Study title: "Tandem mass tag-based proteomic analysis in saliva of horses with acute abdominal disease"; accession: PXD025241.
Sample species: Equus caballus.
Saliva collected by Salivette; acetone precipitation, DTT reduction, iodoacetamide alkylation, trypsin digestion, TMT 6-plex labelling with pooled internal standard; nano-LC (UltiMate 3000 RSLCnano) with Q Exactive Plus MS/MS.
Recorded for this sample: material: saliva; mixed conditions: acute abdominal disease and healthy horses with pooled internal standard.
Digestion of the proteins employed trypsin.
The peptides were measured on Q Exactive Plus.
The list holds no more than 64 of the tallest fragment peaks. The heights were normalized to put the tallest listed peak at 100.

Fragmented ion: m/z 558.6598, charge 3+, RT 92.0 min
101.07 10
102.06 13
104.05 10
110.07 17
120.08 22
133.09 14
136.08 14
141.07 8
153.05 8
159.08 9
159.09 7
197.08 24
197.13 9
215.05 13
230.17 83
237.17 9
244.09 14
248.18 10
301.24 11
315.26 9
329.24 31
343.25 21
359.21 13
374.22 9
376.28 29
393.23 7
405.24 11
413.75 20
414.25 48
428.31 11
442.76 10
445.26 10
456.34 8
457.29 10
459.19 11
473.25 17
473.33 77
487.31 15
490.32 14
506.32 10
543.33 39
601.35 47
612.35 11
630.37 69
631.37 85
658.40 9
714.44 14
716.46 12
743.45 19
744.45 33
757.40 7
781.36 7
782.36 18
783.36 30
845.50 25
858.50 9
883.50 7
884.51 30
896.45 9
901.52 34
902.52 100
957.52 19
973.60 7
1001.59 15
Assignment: (tmt)-SGLNIQDMLPK(tmt) (0.99)
Protein: Carbonic anhydrase (CA6, B7X749) | Residues: 195-205 | Protein's organism: Equus caballus | Neutral mass: 1672.958 Da | Cleavage: one end was not made by the enzyme | Residues whose order the peaks leave open: S1-G2, Q6-D7, M8-L9
Ions assigned: 376.28 -> y1; 473.33 -> y2; 237.17 -> y2²⁺; 374.22 -> b2; 487.31 -> b3; 601.35 -> b4; 714.44 -> b5; 957.52 -> b7; 101.07 -> imm Q; 104.05 -> imm M; 230.17 -> whole tag